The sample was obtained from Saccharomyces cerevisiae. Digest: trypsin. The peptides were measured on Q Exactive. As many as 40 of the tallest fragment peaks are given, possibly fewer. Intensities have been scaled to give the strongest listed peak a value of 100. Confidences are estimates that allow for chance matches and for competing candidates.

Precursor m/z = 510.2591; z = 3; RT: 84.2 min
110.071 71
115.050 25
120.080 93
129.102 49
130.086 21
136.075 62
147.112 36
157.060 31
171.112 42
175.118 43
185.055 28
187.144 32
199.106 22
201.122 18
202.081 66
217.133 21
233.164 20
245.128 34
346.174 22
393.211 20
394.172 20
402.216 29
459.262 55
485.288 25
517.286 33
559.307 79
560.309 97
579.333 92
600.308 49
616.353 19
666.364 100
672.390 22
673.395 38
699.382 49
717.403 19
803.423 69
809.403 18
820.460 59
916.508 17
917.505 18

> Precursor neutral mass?
1527.755 Da = 3 × (m/z − 1.00728).

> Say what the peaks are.
175.118 -> y1 +R | 579.333 -> y5 | 666.364 -> y6 +S | 803.423 -> y7 +H | 402.216 -> y7++ | 916.508 -> y8 +L | 202.081 -> b2 +SN | 393.211 -> y7-H2O++ | 185.055 -> b2-NH3 | 171.112 -> internal LG | 110.071 -> Imm-H | 120.080 -> Imm-F | 136.075 -> Imm-Y | 917.505 -> y8 iso1

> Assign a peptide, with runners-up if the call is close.
SNYTFLHSPLGHR
P(correct): 99%